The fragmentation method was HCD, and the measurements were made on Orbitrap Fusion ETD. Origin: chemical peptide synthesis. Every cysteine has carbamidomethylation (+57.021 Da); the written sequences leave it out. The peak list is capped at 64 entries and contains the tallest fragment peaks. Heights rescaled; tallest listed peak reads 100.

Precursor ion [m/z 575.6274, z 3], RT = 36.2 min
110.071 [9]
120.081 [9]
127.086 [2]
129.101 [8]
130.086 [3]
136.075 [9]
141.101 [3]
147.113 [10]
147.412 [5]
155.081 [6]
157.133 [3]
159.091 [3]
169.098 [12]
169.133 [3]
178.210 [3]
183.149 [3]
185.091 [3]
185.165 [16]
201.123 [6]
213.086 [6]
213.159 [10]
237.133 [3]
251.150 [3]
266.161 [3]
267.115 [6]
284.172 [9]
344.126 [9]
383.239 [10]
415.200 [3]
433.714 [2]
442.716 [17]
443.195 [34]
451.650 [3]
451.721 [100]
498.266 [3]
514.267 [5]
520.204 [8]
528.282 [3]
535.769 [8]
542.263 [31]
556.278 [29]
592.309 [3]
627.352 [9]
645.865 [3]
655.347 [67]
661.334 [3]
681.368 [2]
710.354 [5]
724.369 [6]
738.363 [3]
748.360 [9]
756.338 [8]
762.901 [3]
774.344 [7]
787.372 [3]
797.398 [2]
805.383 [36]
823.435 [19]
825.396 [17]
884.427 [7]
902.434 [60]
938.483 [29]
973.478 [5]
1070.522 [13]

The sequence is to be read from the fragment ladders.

The precursor m/z of 575.6274 at charge 3+ translates to a neutral mass of 1723.860 Da.

y series read C-terminus first; origin at water plus a proton (19.018):
y1 147.113: +128.095 = K
y2 284.172: +137.059 = H
y3 383.239: +99.067 = V
y4 498.266: +115.027 = D
y5 661.334: +163.068 = Y
y6 748.360: +87.026 = S
y7 805.383: +57.023 = G
y8 902.434: +97.051 = P
y9 973.478: +71.044 = A
y10 1070.522: +97.044 = P
Going from the last y ion to the whole peptide (MH+): 654.35 = a gap, left open

b ions: N-terminus first, starting mass one proton (1.007):
b? 443.195: +442.188 = a gap, left open
b? 542.263: +99.068 = V
b? 655.347: +113.084 = L/I
b? 823.435: +168.088 = tentatively A + P, order unknown

So far the sequence reads <442.188>VLPAPGSYDVHK, with masses in place of the unread parts. Any L could be I.

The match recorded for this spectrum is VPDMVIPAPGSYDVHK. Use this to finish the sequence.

442.188 = VPDM (calculated 442.189)
Peptide mass: 1723.860 Da (calculated).

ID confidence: high
What each peak is: 110.071 is imm H; 127.086 is PG-CO internal; 129.101 is y1-H2O; 130.086 is y1-NH3; 136.075 is imm Y; 141.101 is PA-CO internal; 147.113 is y1; 155.081 is PG internal; 169.098 is PA internal; 169.133 is a2; 185.091 is PD-CO internal; 185.165 is VI-CO internal; 213.086 is PD internal; 213.159 is VI internal; 237.133 is VH internal; 266.161 is y2-H2O; 284.172 is y2; 344.126 is PDM internal; 383.239 is y3; 415.200 is a4; 442.716 is y8-H2O²⁺; 443.195 is b4; 451.721 is y8²⁺; 498.266 is y4; 514.267 is a5; 520.204 is PGSYD internal; 535.769 is y10²⁺; 542.263 is b5; 556.278 is PDMVI internal; 592.309 is y11²⁺; 627.352 is a6; 655.347 is b6; 661.334 is y5; 748.360 is y6; 787.372 is y7-H2O; 805.383 is y7; 823.435 is b8; 884.427 is y8-H2O; 902.434 is y8; 973.478 is y9; 1070.522 is y10